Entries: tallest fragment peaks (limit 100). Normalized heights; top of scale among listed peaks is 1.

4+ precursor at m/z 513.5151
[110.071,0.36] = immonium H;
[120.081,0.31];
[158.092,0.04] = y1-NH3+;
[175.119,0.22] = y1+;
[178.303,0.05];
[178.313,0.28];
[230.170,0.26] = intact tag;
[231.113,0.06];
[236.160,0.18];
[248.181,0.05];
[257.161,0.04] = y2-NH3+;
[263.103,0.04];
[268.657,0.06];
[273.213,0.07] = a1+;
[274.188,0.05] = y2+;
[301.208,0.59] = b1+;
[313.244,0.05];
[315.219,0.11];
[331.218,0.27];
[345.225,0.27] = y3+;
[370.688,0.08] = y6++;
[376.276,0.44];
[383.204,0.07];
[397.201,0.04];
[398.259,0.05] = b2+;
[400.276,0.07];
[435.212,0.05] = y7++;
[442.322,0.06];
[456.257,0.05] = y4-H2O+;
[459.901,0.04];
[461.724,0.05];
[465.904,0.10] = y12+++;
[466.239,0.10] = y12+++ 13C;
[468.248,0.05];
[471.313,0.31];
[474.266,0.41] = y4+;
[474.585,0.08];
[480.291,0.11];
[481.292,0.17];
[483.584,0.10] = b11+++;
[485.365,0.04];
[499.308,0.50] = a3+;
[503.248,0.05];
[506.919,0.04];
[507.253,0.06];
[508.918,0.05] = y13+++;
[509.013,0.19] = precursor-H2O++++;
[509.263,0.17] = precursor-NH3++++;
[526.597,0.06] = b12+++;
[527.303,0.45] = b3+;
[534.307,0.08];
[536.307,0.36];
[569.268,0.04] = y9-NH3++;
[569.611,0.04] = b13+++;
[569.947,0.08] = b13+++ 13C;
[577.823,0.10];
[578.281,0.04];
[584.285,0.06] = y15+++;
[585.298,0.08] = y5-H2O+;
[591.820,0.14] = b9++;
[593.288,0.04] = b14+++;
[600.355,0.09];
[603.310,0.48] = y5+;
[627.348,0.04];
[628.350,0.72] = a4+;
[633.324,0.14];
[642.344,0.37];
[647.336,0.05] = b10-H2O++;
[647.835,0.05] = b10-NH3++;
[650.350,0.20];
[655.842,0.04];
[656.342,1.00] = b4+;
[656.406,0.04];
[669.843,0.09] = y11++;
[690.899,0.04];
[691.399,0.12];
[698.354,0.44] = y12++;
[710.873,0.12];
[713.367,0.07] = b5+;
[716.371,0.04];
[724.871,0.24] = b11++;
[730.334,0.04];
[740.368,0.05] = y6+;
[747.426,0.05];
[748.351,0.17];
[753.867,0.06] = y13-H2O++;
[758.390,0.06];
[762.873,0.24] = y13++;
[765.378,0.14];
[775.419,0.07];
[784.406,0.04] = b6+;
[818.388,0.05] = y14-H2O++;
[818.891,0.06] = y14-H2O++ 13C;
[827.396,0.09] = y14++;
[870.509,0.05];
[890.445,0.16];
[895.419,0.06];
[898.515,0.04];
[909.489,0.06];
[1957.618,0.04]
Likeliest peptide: (+229.16)-APEEGALREEHEEAVR, probability 99%
Molecular formula: C83[13C]4H140N25[15N]O31
Calculated monoisotopic mass: 2050.0282 Da
Error: +1.5 ppm
Share of listed intensity explained: 59%
Backbone bonds with an ion: 13 of 15
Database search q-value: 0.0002
Order not fixed by the main ion series: L7-E9

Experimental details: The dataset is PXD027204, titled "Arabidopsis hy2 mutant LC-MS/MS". Biological source: Arabidopsis thaliana. Seedlings lysed in urea/SDS buffer, FASP digestion, TMT6 labelling, offline pre-fractionation on Ultimate 3000, nano-LC-MS/MS on Orbitrap Fusion Lumos with EASY-nLC; Proteome Discoverer 2.1 and Scaffold Q+. Sample details: strain: Col-4; material: seedlings; genotype: wild type; medium: half-strength Murashige and Skoog, 1% sucrose, agar; fraction: 5. Enzyme: trypsin. Mass spectrometer Orbitrap Fusion Lumos, fragmentation HCD.